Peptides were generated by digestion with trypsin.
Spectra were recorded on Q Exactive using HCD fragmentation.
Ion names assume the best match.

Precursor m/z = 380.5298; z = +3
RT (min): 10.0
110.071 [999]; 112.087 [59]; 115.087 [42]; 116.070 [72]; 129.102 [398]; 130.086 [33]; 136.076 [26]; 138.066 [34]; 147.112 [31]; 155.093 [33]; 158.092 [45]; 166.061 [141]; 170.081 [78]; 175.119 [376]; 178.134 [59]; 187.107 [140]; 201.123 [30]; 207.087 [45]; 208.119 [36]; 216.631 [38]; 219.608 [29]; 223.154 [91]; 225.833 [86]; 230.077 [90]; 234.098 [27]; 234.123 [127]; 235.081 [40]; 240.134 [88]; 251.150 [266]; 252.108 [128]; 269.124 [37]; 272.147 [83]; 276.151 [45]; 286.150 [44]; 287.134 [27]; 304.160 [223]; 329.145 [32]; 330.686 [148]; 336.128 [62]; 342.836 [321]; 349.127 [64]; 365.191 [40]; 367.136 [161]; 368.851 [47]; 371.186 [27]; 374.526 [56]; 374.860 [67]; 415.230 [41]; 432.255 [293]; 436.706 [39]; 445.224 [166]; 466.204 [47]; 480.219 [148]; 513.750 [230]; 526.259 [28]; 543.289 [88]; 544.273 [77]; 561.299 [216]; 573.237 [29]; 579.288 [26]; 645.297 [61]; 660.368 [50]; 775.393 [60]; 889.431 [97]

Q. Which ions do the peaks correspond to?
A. 175.119 y1 +R, 304.160 y2 +E, 432.255 y3 +K, 216.631 y3^2, 561.299 y4 +E, 660.368 y5 +V, 330.686 y5^2, 775.393 y6 +D, 889.431 y7 +N, 445.224 y7^2, 513.750 y8^2 +H, 342.836 y8^3, 251.150 b2 +LH, 365.191 b3 +N, 480.219 b4 +D, 579.288 b5 +V, 158.092 y1-17, 286.150 y2-18, 287.134 y2-17, 415.230 y3-17, 208.119 y3-17^2, 543.289 y4-18, 544.273 y4-17, 272.147 y4-18^2, 436.706 y7-17^2, 223.154 a2, 374.526 precursor-18^3, 374.860 precursor-17^3, 230.077 internal ND, 252.108 internal HN, 329.145 internal NDV, 367.136 internal HND, 466.204 internal HNDV, 110.071 imm H, 112.087 imm R-17

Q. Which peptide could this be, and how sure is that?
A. LHNDVEKER - very high, 99%